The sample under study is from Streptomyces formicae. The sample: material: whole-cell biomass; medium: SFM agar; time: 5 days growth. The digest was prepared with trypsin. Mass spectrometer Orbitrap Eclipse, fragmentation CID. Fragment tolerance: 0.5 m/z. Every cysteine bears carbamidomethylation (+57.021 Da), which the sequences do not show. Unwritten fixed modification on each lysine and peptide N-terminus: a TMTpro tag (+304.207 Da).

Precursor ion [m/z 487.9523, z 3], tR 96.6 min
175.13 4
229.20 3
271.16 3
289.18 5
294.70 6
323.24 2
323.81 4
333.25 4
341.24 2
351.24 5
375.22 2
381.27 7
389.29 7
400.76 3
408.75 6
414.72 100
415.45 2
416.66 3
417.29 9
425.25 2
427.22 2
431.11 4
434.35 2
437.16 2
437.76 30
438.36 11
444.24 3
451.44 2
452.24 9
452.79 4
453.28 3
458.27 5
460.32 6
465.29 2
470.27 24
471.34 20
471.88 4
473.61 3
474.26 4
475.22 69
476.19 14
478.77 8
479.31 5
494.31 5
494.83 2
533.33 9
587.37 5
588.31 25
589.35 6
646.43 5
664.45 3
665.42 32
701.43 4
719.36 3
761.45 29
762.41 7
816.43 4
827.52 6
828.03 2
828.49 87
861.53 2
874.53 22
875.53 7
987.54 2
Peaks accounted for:
175.13: y1 +R
289.18: y2 +N
475.22: y3 +W
588.31: y4 +I
294.70: y4²⁺
701.43: y5 +L
351.24: y5²⁺
816.43: y6 +D
408.75: y6²⁺
434.35: b1 +E
533.33: b2 +V
646.43: b3 +L
761.45: b4 +D
381.27: b4²⁺
874.53: b5 +L
437.76: b5²⁺
987.54: b6 +I
494.31: b6²⁺
587.37: b7²⁺ +W
271.16: y2-H2O
476.19: y3 isotope
589.35: y4 isotope
762.41: b4 isotope
875.53: b5 isotope
Plausible peptides: {"EVLDLIWNR": "99%"}
PTMs: only the fixed ones
Chemical formula: C61[13C]7H109N15[15N]2O18
Calculated mass: 1460.8312 Da
Error: +2.6 ppm
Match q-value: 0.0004
Taxon: Streptomyces formicae
Precursor neutral mass: 1460.835 Da
Residues the ladder does not order: none